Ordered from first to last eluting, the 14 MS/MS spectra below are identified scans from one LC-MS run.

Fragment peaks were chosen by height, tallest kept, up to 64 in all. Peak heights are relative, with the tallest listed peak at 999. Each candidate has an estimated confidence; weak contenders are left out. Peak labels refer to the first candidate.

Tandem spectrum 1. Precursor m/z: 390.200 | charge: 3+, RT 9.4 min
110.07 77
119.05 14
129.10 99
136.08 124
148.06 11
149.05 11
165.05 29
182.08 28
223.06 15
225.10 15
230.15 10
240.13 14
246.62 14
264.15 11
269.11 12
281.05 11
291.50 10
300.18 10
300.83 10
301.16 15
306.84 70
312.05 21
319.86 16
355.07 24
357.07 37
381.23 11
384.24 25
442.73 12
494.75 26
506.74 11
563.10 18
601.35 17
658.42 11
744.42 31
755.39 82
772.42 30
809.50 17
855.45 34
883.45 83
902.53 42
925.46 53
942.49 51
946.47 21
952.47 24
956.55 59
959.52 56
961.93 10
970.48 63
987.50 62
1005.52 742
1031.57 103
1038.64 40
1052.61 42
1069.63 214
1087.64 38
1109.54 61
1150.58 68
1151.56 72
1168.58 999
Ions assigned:
1168.58: prec
136.08: imm(Y)
883.45: b7-NH3
755.39: b6-NH3
970.48: b8-NH3
987.50: b8
959.52: a8
744.42: a6
772.42: b6
182.08: y1
269.11: y2
506.74: y8++
Proposed sequence: RSRSREQSY
Confidence in the match: good, 90%
Other possibilities: none

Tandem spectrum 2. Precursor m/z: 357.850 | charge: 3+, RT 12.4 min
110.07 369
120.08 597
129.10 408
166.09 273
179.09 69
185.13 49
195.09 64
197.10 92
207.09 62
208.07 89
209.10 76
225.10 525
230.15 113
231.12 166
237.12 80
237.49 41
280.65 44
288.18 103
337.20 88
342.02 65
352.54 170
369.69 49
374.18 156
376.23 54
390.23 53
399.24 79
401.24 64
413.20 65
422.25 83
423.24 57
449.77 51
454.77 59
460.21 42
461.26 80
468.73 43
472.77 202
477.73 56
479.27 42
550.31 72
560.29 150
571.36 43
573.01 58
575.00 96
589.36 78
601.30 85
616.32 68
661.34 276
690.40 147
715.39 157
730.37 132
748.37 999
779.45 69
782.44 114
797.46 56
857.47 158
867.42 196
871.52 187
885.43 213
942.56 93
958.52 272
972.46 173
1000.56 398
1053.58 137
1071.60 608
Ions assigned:
748.37: y6
120.08: imm(F)
110.07: imm(H)
661.34: y5
166.09: y1
885.43: y7
867.42: y7-H2O
972.46: y8
560.29: y4
730.37: y6-H2O
423.24: y3
477.73: y8-H2O++
280.65: y4++
Proposed sequence: VSHSTHRTF
Confidence in the match: firm, 99%
Other possibilities: none
Another precursor seems to contribute: KTKVNKHAF (3+, m/z 358.21): b2 230.15, y2 237.12, y3 374.18, b5 571.36, y5 616.32, y6 715.39

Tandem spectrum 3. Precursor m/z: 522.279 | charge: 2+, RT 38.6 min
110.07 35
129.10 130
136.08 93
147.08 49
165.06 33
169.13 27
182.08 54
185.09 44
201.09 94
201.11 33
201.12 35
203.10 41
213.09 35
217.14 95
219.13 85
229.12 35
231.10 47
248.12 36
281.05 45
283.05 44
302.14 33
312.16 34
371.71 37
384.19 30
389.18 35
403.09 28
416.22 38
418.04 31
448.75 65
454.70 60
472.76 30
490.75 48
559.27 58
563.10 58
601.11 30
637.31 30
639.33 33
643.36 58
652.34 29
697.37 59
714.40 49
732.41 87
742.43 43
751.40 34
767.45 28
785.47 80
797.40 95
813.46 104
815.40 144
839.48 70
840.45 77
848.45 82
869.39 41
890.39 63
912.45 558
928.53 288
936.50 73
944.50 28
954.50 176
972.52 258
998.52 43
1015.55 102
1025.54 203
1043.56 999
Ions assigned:
928.53: y8
954.50: b8
813.46: y7-H2O
201.09: y2-H2O
732.41: y6
936.50: b8-H2O
697.37: b6
714.40: y6-H2O
185.09: a2
213.09: b2
312.16: b3
Proposed sequence: DPVKAWKEA
Confidence in the match: firm, 99%
Other possibilities: none

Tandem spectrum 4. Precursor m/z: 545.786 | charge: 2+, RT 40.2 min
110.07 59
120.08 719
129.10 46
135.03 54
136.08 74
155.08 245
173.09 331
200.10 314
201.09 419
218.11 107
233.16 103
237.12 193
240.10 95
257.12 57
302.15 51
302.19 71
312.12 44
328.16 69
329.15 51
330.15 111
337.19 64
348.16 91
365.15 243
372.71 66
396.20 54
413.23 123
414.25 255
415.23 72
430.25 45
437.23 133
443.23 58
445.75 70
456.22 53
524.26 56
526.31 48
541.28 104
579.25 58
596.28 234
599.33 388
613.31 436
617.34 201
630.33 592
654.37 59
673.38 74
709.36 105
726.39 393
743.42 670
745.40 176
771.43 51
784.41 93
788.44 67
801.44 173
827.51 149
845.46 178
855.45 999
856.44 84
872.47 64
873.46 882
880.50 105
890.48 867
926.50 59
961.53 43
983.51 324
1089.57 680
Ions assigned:
855.45: b7-H2O
873.46: b7
890.48: y7
120.08: imm(F)
743.42: y6
630.33: y5
613.31: y5-NH3
201.09: b2
726.39: y6-NH3
599.33: b5-H2O
173.09: a2
983.51: b8-H2O
200.10: y2-H2O
617.34: b5
845.46: a7
745.40: b6
437.23: b7++
413.23: int. RQQ
330.15: b3-H2O
218.11: y2
541.28: int. RQQQ
348.16: b3
856.44: b7-NH3
445.75: y7++
328.16: y3-H2O
443.23: b4-H2O
257.12: int. QQ
456.22: y4-H2O
329.15: y3-NH3
526.31: int. LRQQ
961.53: y8
Proposed sequence: EAFLRQQQA
Confidence in the match: firm, 99%
Other possibilities: none

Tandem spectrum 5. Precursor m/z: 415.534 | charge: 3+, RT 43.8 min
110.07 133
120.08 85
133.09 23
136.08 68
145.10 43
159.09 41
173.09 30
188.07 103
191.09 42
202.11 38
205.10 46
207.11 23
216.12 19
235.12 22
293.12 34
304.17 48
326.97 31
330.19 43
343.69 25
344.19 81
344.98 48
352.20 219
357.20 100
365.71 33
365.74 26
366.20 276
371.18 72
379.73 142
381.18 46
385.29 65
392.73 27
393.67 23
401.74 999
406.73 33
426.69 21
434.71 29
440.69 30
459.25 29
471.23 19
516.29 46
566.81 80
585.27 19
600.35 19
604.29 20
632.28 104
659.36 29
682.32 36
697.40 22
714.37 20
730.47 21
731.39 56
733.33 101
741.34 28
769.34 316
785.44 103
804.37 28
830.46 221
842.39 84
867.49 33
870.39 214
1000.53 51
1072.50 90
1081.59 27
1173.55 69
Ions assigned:
110.07: imm(H)
733.33: b7
1072.50: y9
1173.55: y10
304.17: y2
205.10: y1
145.10: a2
159.09: imm(W)
173.09: b2
804.37: b8
471.23: y8++
Proposed sequence: ATMRESGAHVW
Confidence in the match: good, 90%
Other possibilities: none

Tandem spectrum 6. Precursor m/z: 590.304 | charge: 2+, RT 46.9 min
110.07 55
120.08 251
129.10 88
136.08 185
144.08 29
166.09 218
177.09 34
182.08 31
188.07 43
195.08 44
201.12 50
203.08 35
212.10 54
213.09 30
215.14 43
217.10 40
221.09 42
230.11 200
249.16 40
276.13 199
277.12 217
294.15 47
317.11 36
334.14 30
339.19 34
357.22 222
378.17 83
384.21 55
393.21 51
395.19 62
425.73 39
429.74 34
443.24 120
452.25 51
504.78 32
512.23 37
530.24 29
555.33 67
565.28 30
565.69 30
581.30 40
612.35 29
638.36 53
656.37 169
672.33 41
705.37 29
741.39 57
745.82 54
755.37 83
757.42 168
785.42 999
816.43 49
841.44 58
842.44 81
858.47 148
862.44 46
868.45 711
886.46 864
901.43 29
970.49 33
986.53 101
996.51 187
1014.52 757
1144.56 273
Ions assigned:
785.42: b7
886.46: b8
1014.52: b9
868.45: b8-H2O
120.08: imm(F)
357.22: b3
166.09: y1
277.12: y2-NH3
230.11: int. TQ
276.13: y2-H2O
996.51: b9-H2O
656.37: b6
757.42: a7
858.47: a8
986.53: a9
378.17: y3-NH3
555.33: b5
395.19: y3
384.21: b7-H2O++
212.10: int. TQ-H2O
638.36: b6-H2O
393.21: b7++
201.12: b2
294.15: y2
581.30: prec-H2O++
Proposed sequence: LSRPTTETQF
Confidence in the match: firm, 99%
Other possibilities: none

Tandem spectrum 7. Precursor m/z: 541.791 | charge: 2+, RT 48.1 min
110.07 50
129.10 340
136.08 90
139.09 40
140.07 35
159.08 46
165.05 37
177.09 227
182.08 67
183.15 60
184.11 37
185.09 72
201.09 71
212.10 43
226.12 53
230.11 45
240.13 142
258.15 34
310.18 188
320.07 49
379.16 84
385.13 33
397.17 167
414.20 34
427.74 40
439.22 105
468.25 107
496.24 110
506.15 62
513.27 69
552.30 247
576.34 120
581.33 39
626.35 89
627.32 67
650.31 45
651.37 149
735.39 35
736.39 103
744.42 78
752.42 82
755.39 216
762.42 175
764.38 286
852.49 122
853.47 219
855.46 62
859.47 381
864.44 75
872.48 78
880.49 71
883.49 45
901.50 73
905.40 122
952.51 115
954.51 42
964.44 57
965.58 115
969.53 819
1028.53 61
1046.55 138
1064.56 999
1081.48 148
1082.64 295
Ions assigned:
552.30: y4
853.47: y7
755.39: b7-H2O
310.18: y2
651.37: y5
439.22: y3
136.08: imm(Y)
626.35: b6-H2O
752.42: y6
901.50: b8
513.27: b5-H2O
182.08: y1
230.11: b2
883.49: b8-H2O
212.10: b2-H2O
954.51: y8
735.39: y6-NH3
414.20: b4-H2O
Proposed sequence: QTTTVLEKY
Confidence in the match: firm, 99%
Other possibilities: none

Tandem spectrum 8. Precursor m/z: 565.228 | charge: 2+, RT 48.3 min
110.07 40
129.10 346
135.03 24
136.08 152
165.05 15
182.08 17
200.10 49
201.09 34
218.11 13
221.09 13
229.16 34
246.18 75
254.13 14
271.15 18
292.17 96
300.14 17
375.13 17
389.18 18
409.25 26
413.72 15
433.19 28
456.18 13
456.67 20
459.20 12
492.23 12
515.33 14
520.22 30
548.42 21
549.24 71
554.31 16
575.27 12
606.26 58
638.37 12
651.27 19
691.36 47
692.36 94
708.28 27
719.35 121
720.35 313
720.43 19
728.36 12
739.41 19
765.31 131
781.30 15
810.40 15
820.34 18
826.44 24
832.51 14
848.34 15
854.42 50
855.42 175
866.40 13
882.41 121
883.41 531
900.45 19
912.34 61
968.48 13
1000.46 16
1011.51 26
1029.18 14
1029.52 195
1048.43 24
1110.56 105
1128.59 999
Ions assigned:
136.08: imm(Y)
765.31: b8
912.34: b9
200.10: y2-H2O
201.09: y2-NH3
520.22: b5
708.28: b7
651.27: b6
300.14: b3
848.34: b9-CH4SO
218.11: y2
492.23: a5
Proposed sequence: MPAGYMGGM(+15.99)QA
Confidence in the match: good, 85%
Other possibilities: none

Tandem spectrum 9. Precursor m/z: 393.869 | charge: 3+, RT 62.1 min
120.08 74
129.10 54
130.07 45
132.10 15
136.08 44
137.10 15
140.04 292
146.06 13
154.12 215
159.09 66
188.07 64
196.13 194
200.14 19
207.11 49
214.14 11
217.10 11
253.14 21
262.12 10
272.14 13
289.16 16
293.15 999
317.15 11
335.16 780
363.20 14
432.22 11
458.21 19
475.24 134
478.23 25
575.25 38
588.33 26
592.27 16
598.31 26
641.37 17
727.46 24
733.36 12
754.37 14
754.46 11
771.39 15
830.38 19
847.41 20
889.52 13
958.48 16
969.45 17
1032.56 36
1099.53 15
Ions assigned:
475.24: y3
120.08: imm(F)
159.09: imm(W)
575.25: b5-NH3
588.33: y4
478.23: b4
458.21: y3-NH3
592.27: b5
958.48: b8-NH3
363.20: b3
Proposed sequence: KSFDNIRNW
Confidence in the match: good, 90%
Other possibilities: none

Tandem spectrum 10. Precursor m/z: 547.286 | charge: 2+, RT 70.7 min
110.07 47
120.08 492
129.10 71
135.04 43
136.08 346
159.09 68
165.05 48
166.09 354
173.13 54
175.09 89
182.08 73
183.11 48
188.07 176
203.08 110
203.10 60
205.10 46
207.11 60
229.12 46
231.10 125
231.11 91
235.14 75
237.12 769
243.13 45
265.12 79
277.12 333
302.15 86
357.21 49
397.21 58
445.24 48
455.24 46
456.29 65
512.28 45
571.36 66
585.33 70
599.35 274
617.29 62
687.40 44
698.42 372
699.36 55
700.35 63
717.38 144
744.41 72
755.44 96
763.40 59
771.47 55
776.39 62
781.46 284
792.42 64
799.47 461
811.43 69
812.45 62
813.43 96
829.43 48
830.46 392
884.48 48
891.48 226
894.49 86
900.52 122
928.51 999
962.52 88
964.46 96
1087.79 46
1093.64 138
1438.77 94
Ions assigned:
891.48: y7
203.08: b2
175.09: a2
962.52: y8
302.15: b3
159.09: imm(W)
792.42: y6
776.39: b7
445.24: b8++
110.07: imm(H)
455.24: y3
205.10: y1
Proposed sequence: MAVIHSHLW
Confidence in the match: good, 90%
Other possibilities: none
Another precursor seems to contribute: LTRVEVTEF (2+, m/z 547.30): y1 166.09, b5 599.35, b6 698.42, b7 799.47, b8 928.51

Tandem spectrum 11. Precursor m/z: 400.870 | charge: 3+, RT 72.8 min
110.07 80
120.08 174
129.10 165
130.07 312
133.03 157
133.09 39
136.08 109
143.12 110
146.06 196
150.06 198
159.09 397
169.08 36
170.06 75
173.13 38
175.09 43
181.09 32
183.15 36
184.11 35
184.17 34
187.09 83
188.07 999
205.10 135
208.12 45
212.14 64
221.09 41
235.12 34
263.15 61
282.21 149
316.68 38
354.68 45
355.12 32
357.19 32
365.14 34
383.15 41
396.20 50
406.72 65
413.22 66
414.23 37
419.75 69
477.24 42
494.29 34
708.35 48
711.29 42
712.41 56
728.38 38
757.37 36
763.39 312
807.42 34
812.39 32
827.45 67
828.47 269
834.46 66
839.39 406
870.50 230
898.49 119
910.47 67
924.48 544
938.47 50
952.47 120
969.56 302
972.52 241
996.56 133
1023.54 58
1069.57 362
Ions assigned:
924.48: a7
839.39: b6
150.06: y1
952.47: b7
136.08: imm(Y)
708.35: b5
354.68: b5++
Proposed sequence: KYREMMIVM
Confidence in the match: good, 90%
Other possibilities: none

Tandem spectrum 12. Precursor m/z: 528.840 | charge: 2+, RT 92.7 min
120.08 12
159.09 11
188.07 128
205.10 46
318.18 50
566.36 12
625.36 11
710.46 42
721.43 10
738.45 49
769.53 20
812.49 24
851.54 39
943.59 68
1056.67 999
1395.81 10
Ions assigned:
1056.67: prec
812.49: b7
769.53: y7
Proposed sequence: MRALLARLL
Confidence in the match: good, 90%
Other possibilities: none

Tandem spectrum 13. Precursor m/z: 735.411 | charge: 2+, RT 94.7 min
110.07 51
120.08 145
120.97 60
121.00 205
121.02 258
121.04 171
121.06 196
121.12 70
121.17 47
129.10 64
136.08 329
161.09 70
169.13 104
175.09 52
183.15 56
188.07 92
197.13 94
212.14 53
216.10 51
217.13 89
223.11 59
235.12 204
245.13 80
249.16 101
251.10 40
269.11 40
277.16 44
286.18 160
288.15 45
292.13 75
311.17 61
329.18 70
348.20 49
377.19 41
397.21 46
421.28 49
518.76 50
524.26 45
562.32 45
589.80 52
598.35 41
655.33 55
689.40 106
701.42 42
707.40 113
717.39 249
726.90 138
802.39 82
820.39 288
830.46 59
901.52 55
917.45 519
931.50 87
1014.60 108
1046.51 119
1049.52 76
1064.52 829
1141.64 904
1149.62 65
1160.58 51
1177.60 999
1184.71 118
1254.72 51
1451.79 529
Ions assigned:
1141.64: y9
136.08: imm(Y)
726.90: prec-NH3++
931.50: y7
329.18: b3
311.17: b3-H2O
830.46: y6
216.10: b2
110.07: imm(H)
1254.72: y10
562.32: y9-H2O++
701.42: y5
Proposed sequence: QSLPLTEIIRHY
Confidence in the match: good, 90%
Other possibilities: none

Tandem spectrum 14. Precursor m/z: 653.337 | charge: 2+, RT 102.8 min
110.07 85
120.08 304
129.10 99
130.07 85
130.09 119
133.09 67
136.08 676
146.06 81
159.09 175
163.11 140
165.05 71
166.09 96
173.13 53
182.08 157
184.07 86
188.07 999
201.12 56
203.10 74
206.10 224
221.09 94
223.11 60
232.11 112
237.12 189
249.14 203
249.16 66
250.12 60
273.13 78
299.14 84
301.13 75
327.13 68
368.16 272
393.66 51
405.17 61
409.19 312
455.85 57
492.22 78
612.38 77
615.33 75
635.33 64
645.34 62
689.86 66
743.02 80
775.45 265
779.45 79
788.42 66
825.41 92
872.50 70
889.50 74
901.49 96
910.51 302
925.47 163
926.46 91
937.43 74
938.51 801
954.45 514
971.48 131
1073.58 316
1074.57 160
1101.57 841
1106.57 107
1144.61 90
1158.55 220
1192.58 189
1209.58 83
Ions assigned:
1101.57: b9
938.51: b8
136.08: imm(Y)
1073.58: a9
910.51: a8
368.16: y2
775.45: b7
1192.58: y9
159.09: imm(W)
612.38: b6
201.12: b2
173.13: a2
Proposed sequence: ISAARLYYYW
Confidence in the match: firm, 99%
Other possibilities: none

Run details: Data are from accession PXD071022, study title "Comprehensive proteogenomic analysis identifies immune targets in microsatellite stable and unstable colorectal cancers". The sample material stems from Homo sapiens. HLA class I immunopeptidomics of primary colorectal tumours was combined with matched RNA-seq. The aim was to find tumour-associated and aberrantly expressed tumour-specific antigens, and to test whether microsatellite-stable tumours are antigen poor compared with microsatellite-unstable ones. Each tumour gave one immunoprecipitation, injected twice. Sample conditions: material: primary tumor tissue (colon); clinical group: colorectal adenocarcinoma; extract: HLA class I peptides (W6/32 immunoprecipitation). These peptides were analyzed without prior protease digestion. Instrument used: Orbitrap Ascend.